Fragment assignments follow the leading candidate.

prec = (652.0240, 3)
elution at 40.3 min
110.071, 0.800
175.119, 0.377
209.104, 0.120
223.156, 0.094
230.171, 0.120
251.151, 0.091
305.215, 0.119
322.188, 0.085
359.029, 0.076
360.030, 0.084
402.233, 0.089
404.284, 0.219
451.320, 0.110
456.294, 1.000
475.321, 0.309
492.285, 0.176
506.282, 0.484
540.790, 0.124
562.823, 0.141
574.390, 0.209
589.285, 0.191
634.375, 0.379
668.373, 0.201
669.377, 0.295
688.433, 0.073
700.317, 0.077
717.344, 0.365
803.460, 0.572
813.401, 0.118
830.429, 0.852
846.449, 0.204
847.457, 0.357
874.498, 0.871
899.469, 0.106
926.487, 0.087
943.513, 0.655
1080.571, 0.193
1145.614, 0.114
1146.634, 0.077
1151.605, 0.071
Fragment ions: 110.071 -> H immonium; 175.119 -> y1; 209.104 -> AH internal; 223.156 -> HL-CO internal; 251.151 -> HL internal; 305.215 -> tag ion; 322.188 -> AHL internal; 404.284 -> b1; 475.321 -> b2; 506.282 -> b7++; 540.790 -> y8++; 562.823 -> b8++; 574.390 -> b3; 589.285 -> y4; 688.433 -> b4; 700.317 -> y5-NH3; 717.344 -> y5; 803.460 -> b5; 813.401 -> y6-NH3; 830.429 -> y6; 874.498 -> b6; 926.487 -> y7-NH3; 943.513 -> y7; 1080.571 -> y8; 1151.605 -> y9
Putative peptide: (tmtpro)-VAVNDAHLLQYNHR
Reliability: secure, 99%
Modified residues: a TMTpro tag on the N-terminus; Chemical formula: C80[13C]7H137N25[15N]2O24; Theoretical neutral mass: 1953.0505 Da; Mass error: -0.2 ppm; Backbone bonds with an ion: 11 of 13; Source protein: Galectin-3 (Lgals3, P16110); Measured neutral mass: 1953.050 Da; Order taken from the database: Y11-H13
Probable co-eluting peptide: (tmtpro)-TLDPDPAIR/2 at m/z 651.37, with 456.294 -> y4; 634.375 -> b3; 668.373 -> y6; 846.449 -> b5

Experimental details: organism=Mus musculus. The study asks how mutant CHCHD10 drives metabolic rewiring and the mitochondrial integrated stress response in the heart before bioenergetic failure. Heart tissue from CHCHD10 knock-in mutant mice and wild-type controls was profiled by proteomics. Experimental condition: material: heart. The peptides come from proteins digested with trypsin. Instrument = Orbitrap Fusion Lumos; fragmentation = HCD.